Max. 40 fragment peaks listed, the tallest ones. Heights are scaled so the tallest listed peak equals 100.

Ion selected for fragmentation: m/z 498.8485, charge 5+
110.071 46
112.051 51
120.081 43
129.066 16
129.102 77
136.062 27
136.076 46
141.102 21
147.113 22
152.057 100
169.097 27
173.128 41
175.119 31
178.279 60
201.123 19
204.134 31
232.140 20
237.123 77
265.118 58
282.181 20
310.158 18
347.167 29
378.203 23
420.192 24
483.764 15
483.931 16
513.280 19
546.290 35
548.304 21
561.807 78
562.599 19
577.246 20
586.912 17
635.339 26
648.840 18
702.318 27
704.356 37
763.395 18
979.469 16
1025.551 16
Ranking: {"TYIPALEQSADGHKDTGASSKEGK": "good"}
PTMs: none; Calculated mass: 2489.2034 Da; Precursor error: +1.1 ppm; Share of listed intensity explained: 39%; Species: Mus musculus; Measured neutral mass: 2489.206 Da; Stretches of unproven order: T1-Y2, P4-A5, L6-K14, D15-T16, G17-A18, S20-E22
Matched peaks:
110.071  immonium H
129.102  y_1-H2O
136.076  immonium Y
147.113  y_1
204.134  y_2
237.123  a_2
265.118  b_2
282.181  int IPA
378.203  b_3
546.290  b_5
548.304  y_5
635.339  y_6
763.395  y_8
979.469  y_10

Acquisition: This sample is of Mus musculus origin. The digesting enzyme was trypsin. The peptide ions were fragmented by HCD; the mass spectrometer was LTQ Orbitrap.